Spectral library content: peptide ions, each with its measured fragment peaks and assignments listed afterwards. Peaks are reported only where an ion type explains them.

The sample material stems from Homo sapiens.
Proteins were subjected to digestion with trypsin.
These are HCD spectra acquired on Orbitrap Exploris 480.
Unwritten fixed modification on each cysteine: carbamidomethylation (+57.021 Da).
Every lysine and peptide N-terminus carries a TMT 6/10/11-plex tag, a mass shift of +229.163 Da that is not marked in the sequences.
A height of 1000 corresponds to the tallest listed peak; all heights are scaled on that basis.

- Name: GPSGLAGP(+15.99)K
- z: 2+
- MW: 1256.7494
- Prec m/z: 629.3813
m/z (Th)|norm. int.|assignment
971.580|217|y8
787.495|122|y6
769.444|250|b7
712.419|356|b6
641.382|270|b5
620.368|122|precursor-H2O²⁺
617.386|323|y4
613.391|178|a5
546.344|440|y3
528.306|228|b4
489.325|298|y2
376.274|452|y1
287.192|275|b1
259.195|112|a1
230.170|1000|cleaved tag
Certainty: 90%